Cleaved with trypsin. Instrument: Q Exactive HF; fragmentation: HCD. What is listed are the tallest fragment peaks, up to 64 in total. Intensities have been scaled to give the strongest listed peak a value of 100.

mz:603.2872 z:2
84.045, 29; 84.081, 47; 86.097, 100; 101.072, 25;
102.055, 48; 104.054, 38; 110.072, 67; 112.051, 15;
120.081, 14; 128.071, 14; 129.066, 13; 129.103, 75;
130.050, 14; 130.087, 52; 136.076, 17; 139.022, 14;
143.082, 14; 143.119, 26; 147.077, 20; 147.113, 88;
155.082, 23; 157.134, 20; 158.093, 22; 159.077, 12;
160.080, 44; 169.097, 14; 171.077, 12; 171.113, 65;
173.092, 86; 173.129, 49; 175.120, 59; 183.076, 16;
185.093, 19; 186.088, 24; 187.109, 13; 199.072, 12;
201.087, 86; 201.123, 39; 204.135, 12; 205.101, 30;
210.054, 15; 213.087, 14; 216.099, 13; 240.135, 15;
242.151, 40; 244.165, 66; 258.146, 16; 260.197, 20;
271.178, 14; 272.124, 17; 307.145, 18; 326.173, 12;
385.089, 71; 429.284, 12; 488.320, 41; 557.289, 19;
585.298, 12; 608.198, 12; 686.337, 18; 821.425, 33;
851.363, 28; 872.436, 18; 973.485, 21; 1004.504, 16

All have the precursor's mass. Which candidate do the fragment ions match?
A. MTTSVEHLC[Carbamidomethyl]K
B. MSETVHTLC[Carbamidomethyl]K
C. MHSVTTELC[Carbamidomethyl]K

Best fit: A
Ion matches (b and y): 6 for A, 2 for B and 2 for C.

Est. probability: 99%
Peaks accounted for: 147.113 is y1, 307.145 is y2, 557.289 is y4, 686.337 is y5, 872.436 is y7, 973.485 is y8, 129.103 is y1-H2O, 130.087 is y1-NH3, 205.101 is a2, 84.045 is E-H2O immonium, 84.081 is K-NH3 immonium, 86.097 is L/I immonium, 102.055 is E immonium, 104.054 is M immonium, 110.072 is H immonium